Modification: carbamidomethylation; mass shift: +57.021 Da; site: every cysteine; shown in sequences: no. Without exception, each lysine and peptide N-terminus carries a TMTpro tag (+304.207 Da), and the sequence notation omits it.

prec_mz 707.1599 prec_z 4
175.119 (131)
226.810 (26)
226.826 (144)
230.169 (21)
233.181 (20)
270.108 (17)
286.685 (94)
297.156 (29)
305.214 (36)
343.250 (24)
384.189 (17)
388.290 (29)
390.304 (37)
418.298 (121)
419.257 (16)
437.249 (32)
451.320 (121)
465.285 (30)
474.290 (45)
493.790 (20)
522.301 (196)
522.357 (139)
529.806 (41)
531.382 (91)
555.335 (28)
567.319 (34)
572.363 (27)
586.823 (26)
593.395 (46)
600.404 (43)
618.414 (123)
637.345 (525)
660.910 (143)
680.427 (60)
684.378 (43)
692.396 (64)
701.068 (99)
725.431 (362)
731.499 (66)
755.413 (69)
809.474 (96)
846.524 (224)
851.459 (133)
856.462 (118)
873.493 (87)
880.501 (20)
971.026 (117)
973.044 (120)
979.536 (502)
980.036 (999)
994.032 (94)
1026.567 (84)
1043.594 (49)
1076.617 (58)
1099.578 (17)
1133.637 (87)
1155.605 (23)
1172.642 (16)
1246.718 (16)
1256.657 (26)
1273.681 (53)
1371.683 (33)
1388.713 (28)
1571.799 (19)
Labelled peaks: b8^2+ = 725.43; b7^2+ = 660.91; y2 = 522.36; y1 = 451.32; y5 = 809.47; y4 = 680.43; y3 = 593.40; intact tag = 305.21; y6 = 880.50; b1 = 419.26
Plausible peptides:
1. NIGDALKEPAQSLAESAAK (confidence 99%)
Elemental formula: C105[13C]21H212N26[15N]6O39
Error: -0.4 ppm
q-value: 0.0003
Precursor neutral mass: 2824.610 Da
Stretches of unproven order: I2-K7, P9-L13
Probable co-eluting peptide: ILSIDTEGLTAEQIRR, 3+, precursor 707.07. Ions: y1 = 175.12; b2 = 531.38; y4 = 572.36; b3 = 618.41; b4 = 731.50; b5 = 846.52; y7 = 873.49; y9 = 1043.59; b7 = 1076.62; b8 = 1133.64; y10 = 1172.64; b9 = 1246.72; y11 = 1273.68; y12 = 1388.71

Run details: enzyme=trypsin. Data were collected on Orbitrap Fusion Lumos.